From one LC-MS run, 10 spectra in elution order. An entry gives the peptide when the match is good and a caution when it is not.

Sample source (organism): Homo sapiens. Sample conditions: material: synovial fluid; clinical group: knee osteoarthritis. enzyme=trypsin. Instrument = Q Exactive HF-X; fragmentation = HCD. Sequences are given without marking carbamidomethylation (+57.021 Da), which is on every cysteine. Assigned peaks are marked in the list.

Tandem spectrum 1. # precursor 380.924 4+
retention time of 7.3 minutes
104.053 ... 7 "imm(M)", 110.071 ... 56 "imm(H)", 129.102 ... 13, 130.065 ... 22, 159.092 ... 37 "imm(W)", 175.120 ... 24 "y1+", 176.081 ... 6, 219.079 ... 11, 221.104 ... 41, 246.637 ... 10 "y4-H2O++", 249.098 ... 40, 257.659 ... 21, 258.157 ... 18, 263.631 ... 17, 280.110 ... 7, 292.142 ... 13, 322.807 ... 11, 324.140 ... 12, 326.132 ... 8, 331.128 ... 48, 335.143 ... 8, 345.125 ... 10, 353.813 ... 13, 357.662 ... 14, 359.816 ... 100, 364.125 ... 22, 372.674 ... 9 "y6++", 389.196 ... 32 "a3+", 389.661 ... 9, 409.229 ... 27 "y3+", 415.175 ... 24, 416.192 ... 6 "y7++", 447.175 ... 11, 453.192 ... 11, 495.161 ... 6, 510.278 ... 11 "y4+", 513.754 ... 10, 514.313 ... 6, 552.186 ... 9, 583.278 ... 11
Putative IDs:
1) KCQSWSSM[Oxidation]TPHR (prob. 0.90)
Protein: Plasminogen (PLG, P00747) | Neutral mass: 1519.667 Da

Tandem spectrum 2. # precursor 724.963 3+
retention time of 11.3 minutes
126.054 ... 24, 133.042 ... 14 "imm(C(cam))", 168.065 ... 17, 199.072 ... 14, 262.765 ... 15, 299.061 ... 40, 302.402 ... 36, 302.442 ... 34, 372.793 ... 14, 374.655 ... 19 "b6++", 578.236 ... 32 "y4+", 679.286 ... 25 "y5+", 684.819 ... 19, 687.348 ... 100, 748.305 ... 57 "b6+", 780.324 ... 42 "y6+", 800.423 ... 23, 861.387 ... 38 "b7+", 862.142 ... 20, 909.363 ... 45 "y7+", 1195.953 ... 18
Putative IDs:
1) SRTCQDINECETTNECR (prob. 0.90)
Protein: EGF-containing fibulin-like extracellular matrix protein 1 (EFEMP1, Q12805) | Neutral mass: 2171.867 Da

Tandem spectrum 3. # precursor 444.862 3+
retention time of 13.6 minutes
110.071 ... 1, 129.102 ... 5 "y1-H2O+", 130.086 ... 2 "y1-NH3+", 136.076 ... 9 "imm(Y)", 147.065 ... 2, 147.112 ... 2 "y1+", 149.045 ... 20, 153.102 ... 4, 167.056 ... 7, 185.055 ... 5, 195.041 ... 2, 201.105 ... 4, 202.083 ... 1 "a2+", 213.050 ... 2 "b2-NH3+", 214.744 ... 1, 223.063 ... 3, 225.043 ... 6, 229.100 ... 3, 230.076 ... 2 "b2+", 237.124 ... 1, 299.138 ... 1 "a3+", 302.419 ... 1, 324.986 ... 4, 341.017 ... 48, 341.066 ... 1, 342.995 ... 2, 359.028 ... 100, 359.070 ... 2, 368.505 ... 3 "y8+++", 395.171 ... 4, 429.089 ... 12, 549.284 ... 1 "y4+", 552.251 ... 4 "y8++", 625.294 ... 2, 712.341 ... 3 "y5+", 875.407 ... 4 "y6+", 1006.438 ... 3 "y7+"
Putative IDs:
1) DNPMYYCNKK (prob. 0.90)
Protein: Attractin (ATRN, O75882) | Neutral mass: 1331.564 Da

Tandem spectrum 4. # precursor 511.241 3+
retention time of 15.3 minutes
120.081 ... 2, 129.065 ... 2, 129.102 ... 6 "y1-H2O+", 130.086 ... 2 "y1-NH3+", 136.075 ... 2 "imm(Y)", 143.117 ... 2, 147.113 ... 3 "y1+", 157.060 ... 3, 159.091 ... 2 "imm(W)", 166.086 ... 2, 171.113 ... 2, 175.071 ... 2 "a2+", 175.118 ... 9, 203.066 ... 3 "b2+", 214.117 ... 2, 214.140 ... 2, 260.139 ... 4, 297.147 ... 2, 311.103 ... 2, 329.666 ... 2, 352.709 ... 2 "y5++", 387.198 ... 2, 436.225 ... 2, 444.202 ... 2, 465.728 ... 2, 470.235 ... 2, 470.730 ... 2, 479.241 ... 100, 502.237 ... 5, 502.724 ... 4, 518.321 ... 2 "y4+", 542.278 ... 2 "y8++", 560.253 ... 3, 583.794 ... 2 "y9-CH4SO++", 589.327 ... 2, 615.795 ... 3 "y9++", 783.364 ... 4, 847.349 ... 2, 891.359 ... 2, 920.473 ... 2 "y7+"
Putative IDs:
1) SDVM[Oxidation]YTDWKKDK (prob. 0.90)
Protein: Alpha-1-acid glycoprotein 2 (ORM2, P19652) | Neutral mass: 1530.701 Da

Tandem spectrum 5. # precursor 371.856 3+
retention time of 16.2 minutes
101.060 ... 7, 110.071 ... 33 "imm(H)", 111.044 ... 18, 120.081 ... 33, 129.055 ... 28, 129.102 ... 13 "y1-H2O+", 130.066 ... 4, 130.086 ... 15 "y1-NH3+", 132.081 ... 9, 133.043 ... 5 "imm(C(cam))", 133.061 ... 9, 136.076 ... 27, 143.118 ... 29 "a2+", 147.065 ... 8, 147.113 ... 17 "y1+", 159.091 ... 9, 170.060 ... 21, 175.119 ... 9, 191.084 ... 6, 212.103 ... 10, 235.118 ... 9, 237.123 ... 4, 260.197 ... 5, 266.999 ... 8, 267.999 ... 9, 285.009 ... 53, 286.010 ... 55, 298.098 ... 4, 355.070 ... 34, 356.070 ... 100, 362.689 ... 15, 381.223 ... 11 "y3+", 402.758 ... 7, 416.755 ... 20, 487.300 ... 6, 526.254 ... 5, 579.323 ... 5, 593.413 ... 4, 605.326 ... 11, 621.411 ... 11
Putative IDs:
1) GLM[Oxidation]AALCPHK (prob. 0.60)
Neutral mass: 1112.546 Da

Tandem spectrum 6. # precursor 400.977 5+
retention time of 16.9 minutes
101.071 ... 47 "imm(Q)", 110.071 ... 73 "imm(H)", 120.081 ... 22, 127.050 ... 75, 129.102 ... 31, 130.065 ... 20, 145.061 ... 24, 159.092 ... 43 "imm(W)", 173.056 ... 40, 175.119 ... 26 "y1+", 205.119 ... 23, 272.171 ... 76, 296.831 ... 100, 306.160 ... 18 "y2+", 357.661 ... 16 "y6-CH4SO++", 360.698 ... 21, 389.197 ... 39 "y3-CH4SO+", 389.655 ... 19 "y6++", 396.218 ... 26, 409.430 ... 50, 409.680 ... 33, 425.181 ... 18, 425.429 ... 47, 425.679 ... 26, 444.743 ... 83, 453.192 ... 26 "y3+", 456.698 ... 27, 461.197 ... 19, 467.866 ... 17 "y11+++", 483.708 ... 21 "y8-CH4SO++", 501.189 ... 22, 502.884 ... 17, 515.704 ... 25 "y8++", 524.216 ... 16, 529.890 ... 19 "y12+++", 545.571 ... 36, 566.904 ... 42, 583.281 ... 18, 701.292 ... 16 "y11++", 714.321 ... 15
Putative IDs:
1) IGDQWDKQHDMGHM[Oxidation]MR (prob. 0.55)
2) IGDQWDKQHDM[Oxidation]GHMMR (prob. 0.20)
3) IGDQWDKQHDMGHMM[Oxidation]R (prob. 0.10)
Protein: Fibronectin (FN1, P02751) | Neutral mass: 1999.849 Da

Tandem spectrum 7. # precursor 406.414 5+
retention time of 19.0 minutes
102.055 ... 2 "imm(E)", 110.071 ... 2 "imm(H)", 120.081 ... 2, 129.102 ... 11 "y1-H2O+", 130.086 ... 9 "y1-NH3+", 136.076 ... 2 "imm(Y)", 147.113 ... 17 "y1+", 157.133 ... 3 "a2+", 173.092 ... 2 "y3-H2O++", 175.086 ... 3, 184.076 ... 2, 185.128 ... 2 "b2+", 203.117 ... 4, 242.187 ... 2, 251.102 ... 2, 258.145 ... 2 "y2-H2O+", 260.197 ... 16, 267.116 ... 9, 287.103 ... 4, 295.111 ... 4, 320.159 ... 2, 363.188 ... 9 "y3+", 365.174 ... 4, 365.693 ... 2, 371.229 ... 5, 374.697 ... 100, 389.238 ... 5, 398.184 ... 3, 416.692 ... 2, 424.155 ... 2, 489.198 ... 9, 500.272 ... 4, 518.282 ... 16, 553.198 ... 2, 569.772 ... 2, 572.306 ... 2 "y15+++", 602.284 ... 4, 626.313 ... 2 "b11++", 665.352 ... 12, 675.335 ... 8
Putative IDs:
1) LAEYHAKATEHLSTLSEK (prob. 0.90)
Protein: Apolipoprotein A-I (APOA1, P02647) | Neutral mass: 2027.034 Da

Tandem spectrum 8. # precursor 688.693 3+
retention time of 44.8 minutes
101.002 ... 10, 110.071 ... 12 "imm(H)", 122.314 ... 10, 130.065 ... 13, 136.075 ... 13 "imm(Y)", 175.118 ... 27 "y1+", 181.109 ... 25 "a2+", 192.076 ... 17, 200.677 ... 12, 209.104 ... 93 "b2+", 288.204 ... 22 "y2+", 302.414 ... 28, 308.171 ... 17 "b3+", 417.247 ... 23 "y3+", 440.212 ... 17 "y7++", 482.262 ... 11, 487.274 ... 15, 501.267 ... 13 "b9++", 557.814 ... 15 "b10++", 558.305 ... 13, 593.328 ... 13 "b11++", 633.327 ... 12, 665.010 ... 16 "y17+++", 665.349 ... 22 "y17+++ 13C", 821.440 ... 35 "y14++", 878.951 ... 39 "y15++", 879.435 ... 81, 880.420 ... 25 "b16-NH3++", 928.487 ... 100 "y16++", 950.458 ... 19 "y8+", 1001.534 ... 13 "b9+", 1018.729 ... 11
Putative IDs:
1) AHVDALRTHLAPYSDELR (prob. 0.99)
Protein: Apolipoprotein A-I (APOA1, P02647) | Neutral mass: 2063.057 Da

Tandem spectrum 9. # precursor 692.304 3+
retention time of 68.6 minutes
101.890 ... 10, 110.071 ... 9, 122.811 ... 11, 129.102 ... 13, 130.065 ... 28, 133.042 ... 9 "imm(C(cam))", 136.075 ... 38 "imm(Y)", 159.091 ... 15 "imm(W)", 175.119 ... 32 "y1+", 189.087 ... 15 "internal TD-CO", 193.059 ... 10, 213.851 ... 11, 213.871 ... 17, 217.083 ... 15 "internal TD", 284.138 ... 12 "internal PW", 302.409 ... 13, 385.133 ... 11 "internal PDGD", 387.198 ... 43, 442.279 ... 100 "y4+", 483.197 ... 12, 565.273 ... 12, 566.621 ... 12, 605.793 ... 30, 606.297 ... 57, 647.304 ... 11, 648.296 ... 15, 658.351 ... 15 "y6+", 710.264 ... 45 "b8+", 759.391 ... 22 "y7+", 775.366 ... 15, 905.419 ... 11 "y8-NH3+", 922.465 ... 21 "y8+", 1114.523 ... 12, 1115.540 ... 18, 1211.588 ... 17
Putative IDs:
1) NPDGDPGGPWCYTTDPAVR (prob. 0.90)
Protein: Hepatocyte growth factor-like protein (MST1, P26927) | Neutral mass: 2073.890 Da

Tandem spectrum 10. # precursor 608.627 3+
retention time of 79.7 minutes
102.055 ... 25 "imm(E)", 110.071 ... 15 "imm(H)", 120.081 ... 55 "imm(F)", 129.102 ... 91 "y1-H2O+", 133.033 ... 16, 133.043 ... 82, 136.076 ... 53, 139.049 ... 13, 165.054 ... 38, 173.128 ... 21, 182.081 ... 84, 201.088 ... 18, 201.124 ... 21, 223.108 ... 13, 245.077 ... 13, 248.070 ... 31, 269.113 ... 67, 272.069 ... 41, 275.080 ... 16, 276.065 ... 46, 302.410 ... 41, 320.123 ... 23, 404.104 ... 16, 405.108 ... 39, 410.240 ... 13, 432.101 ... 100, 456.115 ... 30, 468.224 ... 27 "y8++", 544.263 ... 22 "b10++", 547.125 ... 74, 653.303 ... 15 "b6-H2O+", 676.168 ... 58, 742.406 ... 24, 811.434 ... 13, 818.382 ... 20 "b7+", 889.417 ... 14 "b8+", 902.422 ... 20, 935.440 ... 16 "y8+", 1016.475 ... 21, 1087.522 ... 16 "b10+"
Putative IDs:
1) DGHFTLFAPTNEAFEK (prob. 0.50)
Neutral mass: 1822.859 Da